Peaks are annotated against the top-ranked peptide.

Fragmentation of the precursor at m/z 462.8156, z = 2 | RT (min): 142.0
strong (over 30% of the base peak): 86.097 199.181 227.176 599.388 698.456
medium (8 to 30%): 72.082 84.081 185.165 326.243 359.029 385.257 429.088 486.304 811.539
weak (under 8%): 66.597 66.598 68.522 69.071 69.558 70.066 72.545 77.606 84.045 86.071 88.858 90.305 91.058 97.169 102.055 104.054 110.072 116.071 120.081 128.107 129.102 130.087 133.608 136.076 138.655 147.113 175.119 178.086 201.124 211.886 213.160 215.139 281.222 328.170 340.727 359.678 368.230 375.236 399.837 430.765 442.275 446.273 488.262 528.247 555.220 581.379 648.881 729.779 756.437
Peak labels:
70.066  Imm-P
72.082  Imm-V
86.097  Imm-L/I
175.119  y1
185.165  internal LV-CO
199.181  a2
213.160  internal LV
215.139  internal LT
227.176  b2
326.243  b3
340.727  y6-H2O++
368.230  y3-NH3
385.257  y3
486.304  y4
581.379  y5-H2O
599.388  y5
698.456  y6
811.539  y7
Ranked matches:
* ILVLTPLR (near certain)
Mods: none; Chemical formula: C44H81N11O10; Error: -0.2 ppm; Cleavages seen: 6 of 7; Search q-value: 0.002; Source protein: Nuclear pore membrane glycoprotein 210 (Gp210, A1Z6H7); Residues: 932-939

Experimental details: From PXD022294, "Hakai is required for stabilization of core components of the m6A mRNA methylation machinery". Organism of origin: Drosophila melanogaster. Conditions of this sample: strain: S2R+; material: cells; genotype: control knockdown (lacZ dsRNA). Proteolytic enzyme: trypsin. MS2 spectra: HCD, acquired on Q Exactive Plus.